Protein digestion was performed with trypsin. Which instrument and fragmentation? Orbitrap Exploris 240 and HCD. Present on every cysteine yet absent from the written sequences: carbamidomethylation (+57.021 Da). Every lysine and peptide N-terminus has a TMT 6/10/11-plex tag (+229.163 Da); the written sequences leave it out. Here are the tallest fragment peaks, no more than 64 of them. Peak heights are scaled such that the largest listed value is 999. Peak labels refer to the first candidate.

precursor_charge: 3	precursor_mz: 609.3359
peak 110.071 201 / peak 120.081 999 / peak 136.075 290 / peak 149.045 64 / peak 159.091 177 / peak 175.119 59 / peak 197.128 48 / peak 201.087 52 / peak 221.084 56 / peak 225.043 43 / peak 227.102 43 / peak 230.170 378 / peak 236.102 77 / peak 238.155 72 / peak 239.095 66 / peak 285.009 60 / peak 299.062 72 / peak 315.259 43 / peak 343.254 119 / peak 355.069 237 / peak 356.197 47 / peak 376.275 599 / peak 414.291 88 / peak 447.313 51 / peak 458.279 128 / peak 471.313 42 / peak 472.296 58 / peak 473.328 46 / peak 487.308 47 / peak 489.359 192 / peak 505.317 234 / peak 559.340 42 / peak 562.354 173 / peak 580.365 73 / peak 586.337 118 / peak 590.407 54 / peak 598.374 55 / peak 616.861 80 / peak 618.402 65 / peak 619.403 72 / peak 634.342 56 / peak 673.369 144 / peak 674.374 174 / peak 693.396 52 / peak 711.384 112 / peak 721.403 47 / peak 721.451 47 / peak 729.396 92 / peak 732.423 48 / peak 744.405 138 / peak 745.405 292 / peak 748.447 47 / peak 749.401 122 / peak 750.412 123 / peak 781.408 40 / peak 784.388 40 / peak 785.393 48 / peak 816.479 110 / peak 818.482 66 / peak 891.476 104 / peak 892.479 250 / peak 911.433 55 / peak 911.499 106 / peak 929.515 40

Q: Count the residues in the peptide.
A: It contains 12 residues.

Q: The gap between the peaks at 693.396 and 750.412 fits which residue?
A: The spacing of 57.016 matches glycine (G), whose residue mass is 57.021.

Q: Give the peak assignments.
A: 376.275 = y1 | 562.354 = y2 | 693.396 = y3 | 750.412 = y4 | 343.254 = b1 | 458.279 = b2 | 729.396 = b5 | 929.515 = b7 | 711.384 = b5-H2O | 911.499 = b7-H2O | 315.259 = a1 | 120.081 = imm. F | 159.091 = imm. W | 230.170 = whole tag

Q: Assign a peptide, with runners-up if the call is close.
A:
  IDPSSLSFGMWK [almost certain, 99%]
Another precursor seems to contribute: NLTDAFLAEIEK, charge 3, m/z 608.02; its peaks: 505.317 = y2 | 618.402 = y3 | 673.369 = b4 | 744.405 = b5 | 818.482 = y5 | 891.476 = b6